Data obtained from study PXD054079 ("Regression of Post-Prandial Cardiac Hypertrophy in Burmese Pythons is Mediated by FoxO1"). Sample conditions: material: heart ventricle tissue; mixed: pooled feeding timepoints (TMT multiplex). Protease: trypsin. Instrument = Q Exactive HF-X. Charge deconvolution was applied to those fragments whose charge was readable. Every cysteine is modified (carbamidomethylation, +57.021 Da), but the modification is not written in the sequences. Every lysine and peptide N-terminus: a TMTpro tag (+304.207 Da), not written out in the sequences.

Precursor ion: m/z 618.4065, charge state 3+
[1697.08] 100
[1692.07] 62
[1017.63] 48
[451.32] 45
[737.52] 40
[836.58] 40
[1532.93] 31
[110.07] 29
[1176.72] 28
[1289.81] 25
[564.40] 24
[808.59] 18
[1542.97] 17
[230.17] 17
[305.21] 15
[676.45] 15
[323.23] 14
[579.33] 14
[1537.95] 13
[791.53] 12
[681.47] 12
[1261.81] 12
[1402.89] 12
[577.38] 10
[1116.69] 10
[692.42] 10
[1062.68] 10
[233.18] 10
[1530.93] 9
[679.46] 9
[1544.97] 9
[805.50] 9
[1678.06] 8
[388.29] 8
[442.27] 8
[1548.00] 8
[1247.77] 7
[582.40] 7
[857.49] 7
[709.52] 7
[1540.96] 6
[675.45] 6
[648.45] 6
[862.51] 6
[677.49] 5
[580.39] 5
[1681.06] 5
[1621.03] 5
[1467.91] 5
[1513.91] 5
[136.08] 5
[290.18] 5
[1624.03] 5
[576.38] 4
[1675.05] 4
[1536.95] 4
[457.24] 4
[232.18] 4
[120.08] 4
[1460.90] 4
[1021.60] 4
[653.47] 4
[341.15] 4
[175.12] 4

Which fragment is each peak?
1017.63: y6 | 451.32: y1 | 737.52: b1 | 836.58: b2 | 1176.72: b5 | 1289.81: b6 | 564.40: y2 | 808.59: a2 | 305.21: tag ion | 791.53: y4 | 1261.81: a6 | 1402.89: b7 | 1116.69: y7 | 1062.68: b4 | 709.52: a1 | 677.49: y3 | 341.15: int(PEN)

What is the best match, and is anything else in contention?
KVPENLLK
Confidence: very strong, 99%

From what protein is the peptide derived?
Aminoacyl tRNA synthase complex-interacting multifunctional protein 2 (AIMP2, A0A9F5IHF5), residues 125 to 132.

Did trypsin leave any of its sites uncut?
1, namely after K1.

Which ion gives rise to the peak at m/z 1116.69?
The annotation at m/z 1116.69 is y7, which stands for the last 7 residues (VPENLLK), charge 1+.